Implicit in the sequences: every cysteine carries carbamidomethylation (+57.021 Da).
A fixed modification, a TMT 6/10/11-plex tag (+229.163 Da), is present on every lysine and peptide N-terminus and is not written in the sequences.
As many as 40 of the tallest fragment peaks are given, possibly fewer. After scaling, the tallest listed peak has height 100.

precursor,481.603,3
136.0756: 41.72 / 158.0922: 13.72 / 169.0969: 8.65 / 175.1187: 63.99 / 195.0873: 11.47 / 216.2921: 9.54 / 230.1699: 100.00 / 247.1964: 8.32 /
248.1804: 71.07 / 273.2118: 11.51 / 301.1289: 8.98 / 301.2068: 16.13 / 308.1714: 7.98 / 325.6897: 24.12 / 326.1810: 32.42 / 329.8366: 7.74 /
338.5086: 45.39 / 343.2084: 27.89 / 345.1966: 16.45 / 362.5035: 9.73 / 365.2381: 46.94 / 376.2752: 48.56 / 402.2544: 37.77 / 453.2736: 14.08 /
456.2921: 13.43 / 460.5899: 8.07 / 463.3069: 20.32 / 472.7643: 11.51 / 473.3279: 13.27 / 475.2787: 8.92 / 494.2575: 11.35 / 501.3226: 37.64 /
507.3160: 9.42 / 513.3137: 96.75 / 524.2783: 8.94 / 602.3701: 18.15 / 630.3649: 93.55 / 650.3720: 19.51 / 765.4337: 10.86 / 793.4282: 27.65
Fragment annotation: 175.1187: y1 +R, 343.2084: y3 +PA, 456.2921: y4 +L, 513.3137: y5 +G, 650.3720: y6 +H, 325.6897: y6++, 301.2068: b1 +A, 402.2544: b2 +T, 501.3226: b3 +V, 630.3649: b4 +E, 793.4282: b5 +Y, 494.2575: b7++ +HG, 158.0922: y1-NH3, 326.1810: y3-NH3, 273.2118: a1, 473.3279: a3, 602.3701: a4, 765.4337: a5, 169.0969: internal PA, 195.0873: internal HG, 301.1289: internal YH, 308.1714: internal HGL, 136.0756: immonium Y, 230.1699: cleaved tag
Potential peptides:
* ATVEYHGLPAR - high
Calculated monoisotopic mass: 1441.7881 Da | Matched intensity: 68% | Bonds covered: 9 of 10 | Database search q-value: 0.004 | Order taken from the database: P9-A10

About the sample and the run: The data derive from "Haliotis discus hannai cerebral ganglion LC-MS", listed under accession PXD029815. Species sampled: Haliotis discus hannai. The sample: run type: fraction series; material: cerebral ganglion; time of day: 00:00 (group D) and 12:00 (group L) mixed in TMT set. Proteins were subjected to digestion with trypsin. Which instrument and fragmentation? LTQ FT and HCD.